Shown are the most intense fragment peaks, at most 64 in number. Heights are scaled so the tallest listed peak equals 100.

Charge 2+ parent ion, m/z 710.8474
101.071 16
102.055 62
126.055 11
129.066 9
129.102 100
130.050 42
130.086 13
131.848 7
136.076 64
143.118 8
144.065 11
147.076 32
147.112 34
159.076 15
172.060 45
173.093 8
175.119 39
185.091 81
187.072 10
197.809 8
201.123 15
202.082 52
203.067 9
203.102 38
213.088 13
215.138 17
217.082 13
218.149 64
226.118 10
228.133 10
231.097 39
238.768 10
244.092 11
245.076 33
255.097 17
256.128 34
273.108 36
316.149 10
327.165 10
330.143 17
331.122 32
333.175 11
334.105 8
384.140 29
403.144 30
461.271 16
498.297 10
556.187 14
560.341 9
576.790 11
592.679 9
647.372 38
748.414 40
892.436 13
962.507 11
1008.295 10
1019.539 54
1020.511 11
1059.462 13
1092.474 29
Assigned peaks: 147.112 y1 +K; 218.149 y2 +A; 333.175 y3 +D; 461.271 y4 +K; 560.341 y5 +V; 647.372 y6 +S; 748.414 y7 +T; 962.507 y9 +DV; 1019.539 y10 +G; 172.060 b1 +[+42.0106]-E; 273.108 b2 +T; 129.102 y1-H2O; 130.086 y1-NH3; 201.123 y2-NH3; 316.149 y3-NH3; 255.097 b2-H2O; 384.140 b3-H2O; 556.187 b5-H2O; 144.065 a1; 403.144 int. TEGD; 102.055 imm E
Best hit: [+42.0106]-ETEGDVTSVKDAK (prob. 90%)
Modified residues: acetylation on the N-terminus
Mass error: +5.2 ppm
Share of listed intensity explained: 45%
Cleavages seen: 11 of 12
Taxon: Homo sapiens
Observed mass: 1419.680 Da
Residues the ladder does not order: D5-V6

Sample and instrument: The sample material stems from Homo sapiens. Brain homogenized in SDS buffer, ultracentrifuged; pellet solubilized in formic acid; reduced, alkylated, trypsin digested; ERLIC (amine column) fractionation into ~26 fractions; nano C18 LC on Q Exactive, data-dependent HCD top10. The digestion used trypsin. Fragmentation technique: HCD.